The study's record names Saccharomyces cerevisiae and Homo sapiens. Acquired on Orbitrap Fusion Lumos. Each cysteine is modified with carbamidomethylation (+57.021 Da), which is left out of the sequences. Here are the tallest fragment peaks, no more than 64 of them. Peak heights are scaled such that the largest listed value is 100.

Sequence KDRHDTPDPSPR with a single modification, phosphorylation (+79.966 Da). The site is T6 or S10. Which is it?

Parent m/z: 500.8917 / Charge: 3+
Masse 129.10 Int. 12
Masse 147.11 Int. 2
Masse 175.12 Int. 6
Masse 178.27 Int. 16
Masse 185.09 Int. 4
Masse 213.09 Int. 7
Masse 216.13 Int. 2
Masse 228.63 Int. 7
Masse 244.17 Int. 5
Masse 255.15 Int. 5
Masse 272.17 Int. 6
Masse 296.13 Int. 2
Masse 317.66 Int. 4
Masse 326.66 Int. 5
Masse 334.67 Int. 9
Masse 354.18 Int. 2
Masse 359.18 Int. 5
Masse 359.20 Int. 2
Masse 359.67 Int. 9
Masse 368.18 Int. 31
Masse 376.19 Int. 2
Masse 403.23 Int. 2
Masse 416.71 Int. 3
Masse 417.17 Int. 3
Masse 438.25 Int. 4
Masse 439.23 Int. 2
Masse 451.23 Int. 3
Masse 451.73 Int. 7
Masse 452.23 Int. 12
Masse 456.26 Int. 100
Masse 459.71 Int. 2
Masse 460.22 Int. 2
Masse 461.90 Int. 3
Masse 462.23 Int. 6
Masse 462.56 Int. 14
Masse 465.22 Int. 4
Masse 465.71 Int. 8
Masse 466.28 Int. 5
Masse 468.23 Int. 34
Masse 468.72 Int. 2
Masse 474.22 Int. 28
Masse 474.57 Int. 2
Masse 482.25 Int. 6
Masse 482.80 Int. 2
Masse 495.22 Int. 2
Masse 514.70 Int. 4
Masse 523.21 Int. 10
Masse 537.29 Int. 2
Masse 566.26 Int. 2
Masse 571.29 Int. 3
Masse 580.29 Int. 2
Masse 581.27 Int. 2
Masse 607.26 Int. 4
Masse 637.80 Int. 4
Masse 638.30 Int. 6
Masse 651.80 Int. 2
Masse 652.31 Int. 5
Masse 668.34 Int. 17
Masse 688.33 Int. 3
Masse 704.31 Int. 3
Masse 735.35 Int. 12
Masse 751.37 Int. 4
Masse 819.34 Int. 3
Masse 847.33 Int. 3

The site is T6: KDRHDT(+79.97)PDPSPR. What is seen for y4 at 456.26, b8²⁺ at 523.21 and y6 at 668.34 fits T6 and does not fit S10.

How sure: high, 99%
Labelled peaks: 175.12 = y1, 185.09 = internal PS, 213.09 = internal PD, 216.13 = a2, 228.63 = y4²⁺, 255.15 = y2-NH3, 272.17 = y2, 317.66 = b5-H2O²⁺, 326.66 = b5²⁺, 334.67 = y6²⁺, 359.20 = y3, 368.18 = b6-H3PO4²⁺, 376.19 = y7-H3PO4²⁺, 416.71 = b7-H3PO4²⁺, 417.17 = b6²⁺, 438.25 = y4-H2O, 439.23 = y4-NH3, 456.26 = y4, 468.23 = p-H3PO4³⁺, 474.22 = b8-H3PO4²⁺, 495.22 = p-NH3³⁺, 514.70 = b8-NH3²⁺, 523.21 = b8²⁺, 537.29 = b4, 566.26 = b10-H3PO4²⁺, 571.29 = y5, 580.29 = y10-H3PO4²⁺, 637.80 = y11-H3PO4²⁺, 638.30 = y11-H3PO4²⁺ M+1, 652.31 = b5, 668.34 = y6, 735.35 = b6-H3PO4, 751.37 = y7-H3PO4